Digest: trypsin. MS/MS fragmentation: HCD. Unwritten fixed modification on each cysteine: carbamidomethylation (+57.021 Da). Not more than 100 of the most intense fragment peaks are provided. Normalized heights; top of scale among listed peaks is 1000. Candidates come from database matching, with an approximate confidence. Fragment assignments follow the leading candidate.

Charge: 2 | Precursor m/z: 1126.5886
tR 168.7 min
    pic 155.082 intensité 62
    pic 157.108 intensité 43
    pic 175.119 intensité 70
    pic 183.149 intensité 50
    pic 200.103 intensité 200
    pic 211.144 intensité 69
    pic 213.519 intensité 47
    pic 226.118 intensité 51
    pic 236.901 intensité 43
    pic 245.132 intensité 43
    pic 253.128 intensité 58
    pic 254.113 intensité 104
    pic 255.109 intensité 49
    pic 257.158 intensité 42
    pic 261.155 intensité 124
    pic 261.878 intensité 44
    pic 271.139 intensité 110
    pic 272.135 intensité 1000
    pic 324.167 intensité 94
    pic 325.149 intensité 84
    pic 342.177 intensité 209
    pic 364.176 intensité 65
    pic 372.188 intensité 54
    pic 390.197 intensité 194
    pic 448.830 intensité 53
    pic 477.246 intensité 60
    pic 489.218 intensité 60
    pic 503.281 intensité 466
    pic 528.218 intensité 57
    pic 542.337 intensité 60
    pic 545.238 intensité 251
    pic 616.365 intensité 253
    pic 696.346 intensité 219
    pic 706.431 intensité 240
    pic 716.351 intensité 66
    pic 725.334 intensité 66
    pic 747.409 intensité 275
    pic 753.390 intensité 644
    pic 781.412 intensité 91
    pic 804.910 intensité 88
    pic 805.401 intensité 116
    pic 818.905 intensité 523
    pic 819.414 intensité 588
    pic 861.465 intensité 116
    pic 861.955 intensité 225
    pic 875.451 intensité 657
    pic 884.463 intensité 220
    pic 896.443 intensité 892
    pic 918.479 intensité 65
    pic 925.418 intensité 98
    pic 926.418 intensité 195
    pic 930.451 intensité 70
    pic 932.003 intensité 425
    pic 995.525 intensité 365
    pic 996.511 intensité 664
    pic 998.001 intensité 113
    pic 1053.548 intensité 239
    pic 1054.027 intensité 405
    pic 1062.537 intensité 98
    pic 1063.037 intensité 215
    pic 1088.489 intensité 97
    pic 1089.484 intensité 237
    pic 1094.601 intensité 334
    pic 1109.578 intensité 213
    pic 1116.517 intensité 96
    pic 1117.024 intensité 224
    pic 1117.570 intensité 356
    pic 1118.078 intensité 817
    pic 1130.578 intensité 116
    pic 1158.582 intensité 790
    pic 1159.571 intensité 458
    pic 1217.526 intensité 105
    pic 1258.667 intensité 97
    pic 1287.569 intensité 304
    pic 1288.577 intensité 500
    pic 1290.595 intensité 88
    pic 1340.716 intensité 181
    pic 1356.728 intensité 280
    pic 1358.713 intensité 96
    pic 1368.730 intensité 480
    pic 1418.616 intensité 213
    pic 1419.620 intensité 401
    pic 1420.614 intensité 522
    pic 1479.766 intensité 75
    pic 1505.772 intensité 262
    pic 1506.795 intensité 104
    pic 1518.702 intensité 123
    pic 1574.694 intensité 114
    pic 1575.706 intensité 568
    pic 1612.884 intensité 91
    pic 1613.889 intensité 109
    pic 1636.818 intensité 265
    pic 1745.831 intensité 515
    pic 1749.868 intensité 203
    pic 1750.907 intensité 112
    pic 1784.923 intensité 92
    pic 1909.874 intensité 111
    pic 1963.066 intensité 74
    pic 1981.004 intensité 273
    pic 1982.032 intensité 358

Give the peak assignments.
183.15 PI-28 internal, 211.14 PI internal, 245.13 MI internal, 255.11 b2-17, 261.16 y2, 272.14 b2, 372.19 y3-18, 390.20 y3, 503.28 y4, 616.37 y5, 747.41 y6, 753.39 b13(2+), 781.41 b7, 818.91 b14(2+), 819.41 b14(2+) M+1, 875.45 b15(2+), 884.46 y7, 896.44 b8, 932.00 b16(2+), 995.53 b9, 996.51 b17(2+), 1053.55 b18(2+), 1094.60 y9, 1117.57 precursor-18(2+), 1118.08 precursor-17(2+), 1130.58 a10, 1158.58 b10, 1340.72 a12, 1356.73 y11, 1368.73 b12, 1505.77 b13, 1636.82 b14, 1749.87 b15, 1784.92 y15

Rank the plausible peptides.
1) RDPVALEDVYPIHMILENK - 99%
Further peaks fit a co-eluting peptide: QAAAYGLGVMAQYGGDNYRPF (2+, m/z 1125.02): 200.10 b2, 271.14 b3, 342.18 b4, 696.35 y5, 925.42 y8, 1287.57 y11, 1418.62 y12, 1574.69 y14